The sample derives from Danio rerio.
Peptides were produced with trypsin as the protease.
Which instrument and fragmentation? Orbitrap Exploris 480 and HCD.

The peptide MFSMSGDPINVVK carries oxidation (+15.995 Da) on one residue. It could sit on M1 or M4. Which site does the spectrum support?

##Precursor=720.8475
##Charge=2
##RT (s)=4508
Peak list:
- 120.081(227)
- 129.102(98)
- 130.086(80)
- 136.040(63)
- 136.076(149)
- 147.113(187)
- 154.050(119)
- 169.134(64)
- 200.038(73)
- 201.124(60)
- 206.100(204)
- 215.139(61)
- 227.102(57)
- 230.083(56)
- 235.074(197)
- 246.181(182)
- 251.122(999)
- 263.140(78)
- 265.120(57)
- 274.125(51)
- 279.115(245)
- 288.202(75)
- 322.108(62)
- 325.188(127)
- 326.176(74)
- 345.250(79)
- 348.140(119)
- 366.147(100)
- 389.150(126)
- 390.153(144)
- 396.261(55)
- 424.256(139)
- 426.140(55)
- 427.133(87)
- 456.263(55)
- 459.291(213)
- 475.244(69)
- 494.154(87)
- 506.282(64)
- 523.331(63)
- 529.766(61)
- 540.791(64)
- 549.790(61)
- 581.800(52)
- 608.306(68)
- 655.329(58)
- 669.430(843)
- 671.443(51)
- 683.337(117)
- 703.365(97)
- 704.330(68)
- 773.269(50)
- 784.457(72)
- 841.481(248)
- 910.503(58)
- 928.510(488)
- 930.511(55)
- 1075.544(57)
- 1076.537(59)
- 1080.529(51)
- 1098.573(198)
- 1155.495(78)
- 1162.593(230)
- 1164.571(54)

The peptide is MFSM[+15.9949]SGDPINVVK; the site is M4. The evidence from b2 at 279.115, b3 at 366.147 and y11 at 1162.593 fits M4 and not M1.

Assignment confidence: 99%
Ions assigned: 147.113 = y1 | 246.181 = y2 | 345.250 = y3 | 459.291 = y4 | 669.430 = y6 | 784.457 = y7 | 841.481 = y8 | 928.510 = y9 | 1075.544 = y10 | 1162.593 = y11 | 581.800 = y11^2 | 655.329 = y12^2 | 279.115 = b2 | 366.147 = b3 | 129.102 = y1-H2O | 130.086 = y1-NH3 | 910.503 = y9-H2O | 529.766 = y10-NH3^2 | 1098.573 = y11-CH4SO | 549.790 = y11-CH4SO^2 | 348.140 = b3-H2O | 251.122 = a2 | 235.074 = internal SM[+15.9949] | 322.108 = internal SM[+15.9949]S | 325.188 = internal PIN | 424.256 = internal PINV | 120.081 = immonium F